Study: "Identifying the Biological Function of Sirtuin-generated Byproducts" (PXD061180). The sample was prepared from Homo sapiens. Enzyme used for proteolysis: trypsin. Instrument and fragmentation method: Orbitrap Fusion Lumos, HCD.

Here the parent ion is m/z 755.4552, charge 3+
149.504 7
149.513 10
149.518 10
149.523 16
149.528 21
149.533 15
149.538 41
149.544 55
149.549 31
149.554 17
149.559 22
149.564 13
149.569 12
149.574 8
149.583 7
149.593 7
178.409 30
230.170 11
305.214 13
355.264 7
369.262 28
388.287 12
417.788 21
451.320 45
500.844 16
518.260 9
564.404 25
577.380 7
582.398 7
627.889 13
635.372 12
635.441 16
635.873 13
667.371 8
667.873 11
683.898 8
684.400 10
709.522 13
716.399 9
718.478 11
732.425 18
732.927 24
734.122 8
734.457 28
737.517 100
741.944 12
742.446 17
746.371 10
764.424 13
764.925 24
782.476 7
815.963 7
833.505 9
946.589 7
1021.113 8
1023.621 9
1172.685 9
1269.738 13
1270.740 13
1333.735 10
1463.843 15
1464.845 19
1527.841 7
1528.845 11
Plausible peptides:
1. (tmtpro)-K(tmtpro)PPPPELDM(ox)AIK(tmtpro) | firm, 99%
Modified residues: a TMTpro tag on the N-terminus, a TMTpro tag on K1, oxidation on M9 and a TMTpro tag on K12
Formula: C85[13C]21H177N17[15N]6O27S
Precursor error: +0.3 ppm
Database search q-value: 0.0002
Annotated peaks: b1 = 737.517, y1 = 451.320, b1(2+) = 369.262, y2 = 564.404, y11-CH4SO(2+) 13C = 732.927, b2(2+) = 417.788, y11-CH4SO 13C = 1464.845, y11-CH4SO(2+) = 732.425, b8(2+) 13C = 742.446, y3 = 635.441, y11-CH4SO = 1463.843, y9-CH4SO(2+) 13C = 635.873, a1 = 709.522, y9-CH4SO 13C = 1270.740, y9-CH4SO = 1269.738, b6(2+) = 627.889, cleaved tag = 305.214, y11(2+) = 764.424, b8(2+) = 741.944, y9-CH4SO(2+) = 635.372, y9(2+) 13C = 667.873, y4-CH4SO = 718.478, y11 13C = 1528.845, y9 = 1333.735, y8-CH4SO = 1172.685, y5-CH4SO = 833.505, internal PPPPE = 518.260, y9(2+) = 667.371, precursor-CH4SO(3+) = 734.122, y4 = 782.476, y11 = 1527.841, y6-CH4SO = 946.589